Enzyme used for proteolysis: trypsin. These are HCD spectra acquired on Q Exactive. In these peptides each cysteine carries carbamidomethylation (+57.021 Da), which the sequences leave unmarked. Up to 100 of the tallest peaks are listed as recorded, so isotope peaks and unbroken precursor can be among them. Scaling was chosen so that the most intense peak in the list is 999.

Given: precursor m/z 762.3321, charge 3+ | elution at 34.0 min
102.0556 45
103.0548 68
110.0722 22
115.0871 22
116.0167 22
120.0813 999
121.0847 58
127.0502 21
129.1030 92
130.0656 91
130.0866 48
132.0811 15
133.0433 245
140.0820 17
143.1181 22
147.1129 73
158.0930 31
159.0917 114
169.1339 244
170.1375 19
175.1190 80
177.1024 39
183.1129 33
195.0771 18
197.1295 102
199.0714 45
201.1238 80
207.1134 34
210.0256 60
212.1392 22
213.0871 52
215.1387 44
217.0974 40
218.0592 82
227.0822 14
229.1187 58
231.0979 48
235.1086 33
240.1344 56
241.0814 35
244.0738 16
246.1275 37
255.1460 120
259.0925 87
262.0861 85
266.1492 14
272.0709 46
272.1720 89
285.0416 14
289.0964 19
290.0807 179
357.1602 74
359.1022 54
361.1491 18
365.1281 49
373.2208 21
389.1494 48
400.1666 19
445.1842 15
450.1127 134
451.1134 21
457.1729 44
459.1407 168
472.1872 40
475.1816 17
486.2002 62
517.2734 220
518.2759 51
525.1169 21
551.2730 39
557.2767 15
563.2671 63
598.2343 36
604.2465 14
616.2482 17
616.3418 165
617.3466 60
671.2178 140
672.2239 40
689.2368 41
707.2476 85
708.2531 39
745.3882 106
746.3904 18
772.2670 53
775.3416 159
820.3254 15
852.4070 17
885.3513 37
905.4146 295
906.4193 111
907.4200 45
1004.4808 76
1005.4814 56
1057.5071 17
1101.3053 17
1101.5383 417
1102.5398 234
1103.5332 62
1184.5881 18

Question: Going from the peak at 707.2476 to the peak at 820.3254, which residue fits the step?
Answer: The gap is 113.0778, which matches leucine or isoleucine (L/I), residue mass 113.0841.

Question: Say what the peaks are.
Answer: 102.0556 (imm. E) | 120.0813 (imm. F) | 121.0847 (imm. F M+1) | 133.0433 (a1) | 158.0930 (y1-NH3) | 169.1339 (int. PV-CO) | 170.1375 (int. PV-CO M+1) | 175.1190 (y1) | 183.1129 (int. LS-H2O) | 197.1295 (int. PV) | 201.1238 (int. LS) | 218.0592 (int. CG) | 229.1187 (int. EV) | 255.1460 (y2-NH3) | 262.0861 (a2) | 272.0709 (b2-H2O) | 272.1720 (y2) | 290.0807 (b2) | 357.1602 (int. PVC) | 365.1281 (int. CGF) | 373.2208 (y3) | 389.1494 (int. VCE) | 450.1127 (b3) | 451.1134 (b3 M+1) | 486.2002 (int. PVCE) | 517.2734 (y5) | 518.2759 (y5 M+1) | 551.2730 (y10++) | 616.3418 (y6) | 617.3466 (y6 M+1) | 689.2368 (b6-H2O) | 707.2476 (b6) | 708.2531 (b6 M+1) | 745.3882 (y7) | 746.3904 (y7 M+1) | 820.3254 (b7) | 905.4146 (y8) | 906.4193 (y8 M+1) | 907.4200 (y8 M+2) | 1004.4808 (y9) | 1005.4814 (y9 M+1) | 1101.5383 (y10) | 1102.5398 (y10 M+1)

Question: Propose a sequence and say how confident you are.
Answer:
1. CECLSGLCGFPVCEVGSTPR	firm, 99%

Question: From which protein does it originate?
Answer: Cysteine-rich motor neuron 1 protein (CRIM1, Q9NZV1), residues 291 to 310.